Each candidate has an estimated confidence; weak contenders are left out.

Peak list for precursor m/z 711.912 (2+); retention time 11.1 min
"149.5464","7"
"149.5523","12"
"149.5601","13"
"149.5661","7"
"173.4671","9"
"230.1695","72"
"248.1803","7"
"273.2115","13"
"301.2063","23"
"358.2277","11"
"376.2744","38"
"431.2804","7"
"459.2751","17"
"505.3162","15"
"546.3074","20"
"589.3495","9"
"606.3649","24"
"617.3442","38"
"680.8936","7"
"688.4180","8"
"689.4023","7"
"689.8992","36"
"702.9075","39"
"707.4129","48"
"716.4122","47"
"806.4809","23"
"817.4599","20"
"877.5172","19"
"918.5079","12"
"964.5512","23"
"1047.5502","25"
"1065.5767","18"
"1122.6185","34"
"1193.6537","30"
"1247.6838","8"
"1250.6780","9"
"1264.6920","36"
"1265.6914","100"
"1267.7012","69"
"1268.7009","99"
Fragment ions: 376.2744 -> y1 +K(+229.16), 505.3162 -> y2 +E, 606.3649 -> y3 +T, 707.4129 -> y4 +T, 806.4809 -> y5 +V, 877.5172 -> y6 +A, 964.5512 -> y7 +S, 1122.6185 -> y9 +GT, 301.2063 -> b1 +(+229.16)-A, 358.2277 -> b2 +G, 459.2751 -> b3 +T, 546.3074 -> b4 +S, 617.3442 -> b5 +A, 716.4122 -> b6 +V, 817.4599 -> b7 +T, 918.5079 -> b8 +T, 1047.5502 -> b9 +E, 689.4023 -> y4-H2O, 273.2115 -> a1, 431.2804 -> a3, 589.3495 -> a5, 688.4180 -> a6, 702.9075 -> p-H2O^2+, 230.1695 -> intact tag
Top hit: (+229.16)-AGTSAVTTEK(+229.16), probability 99%
Monoisotopic mass: 1421.8132 Da
Share of listed intensity explained: 56%
Cleavages seen: 9 of 9
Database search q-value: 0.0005
Source protein: Thioredoxin-like protein (CTHT_0057850, G0SCN4)
Location: 253-262
Observed mass: 1421.809 Da

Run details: The sample is from Thermochaetoides thermophila. Experimental condition: strain: CGMCC 3.17990; material: mycelium; medium: CCM medium; time: 3 days growth; temperature: 30, 50 and 55 °C mixed in one TMT set; fraction: 16. Digest: trypsin. Instrument: Q Exactive Plus (fragmentation by HCD).